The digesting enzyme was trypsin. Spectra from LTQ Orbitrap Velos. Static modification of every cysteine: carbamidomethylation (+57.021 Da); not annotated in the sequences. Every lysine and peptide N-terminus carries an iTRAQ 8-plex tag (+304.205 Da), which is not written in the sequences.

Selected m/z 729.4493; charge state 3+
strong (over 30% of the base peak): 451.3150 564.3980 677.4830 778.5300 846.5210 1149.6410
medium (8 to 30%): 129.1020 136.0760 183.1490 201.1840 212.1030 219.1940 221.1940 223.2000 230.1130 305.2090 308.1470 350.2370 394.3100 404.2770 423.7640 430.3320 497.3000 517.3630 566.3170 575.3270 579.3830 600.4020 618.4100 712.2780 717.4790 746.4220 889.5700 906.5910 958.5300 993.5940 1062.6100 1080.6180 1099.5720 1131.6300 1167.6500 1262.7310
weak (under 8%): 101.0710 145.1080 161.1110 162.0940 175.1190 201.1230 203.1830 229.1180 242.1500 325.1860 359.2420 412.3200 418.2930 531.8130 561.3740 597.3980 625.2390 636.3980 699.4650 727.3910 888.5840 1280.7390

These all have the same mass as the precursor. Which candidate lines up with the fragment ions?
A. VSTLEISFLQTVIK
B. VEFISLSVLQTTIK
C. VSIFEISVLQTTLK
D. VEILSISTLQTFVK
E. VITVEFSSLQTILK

E, which is VITVEFSSLQTILK.

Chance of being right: 99%
Marked peaks:
101.0710 imm. Q
201.1230 internal TV
212.1030 internal QT-H2O
229.1180 internal VE
230.1130 internal QT
242.1500 internal LQ
305.2090 cleaved tag
404.2770 b1
451.3150 y1
517.3630 b2
564.3980 y2
600.4020 b3-H2O
618.4100 b3
677.4830 y3
699.4650 b4-H2O
717.4790 b4
778.5300 y4
846.5210 b5
888.5840 y5-H2O
889.5700 y5-NH3
906.5910 y5
993.5940 b6
1062.6100 b7-H2O
1080.6180 b7
1149.6410 b8-H2O
1167.6500 b8
1262.7310 b9-H2O
1280.7390 b9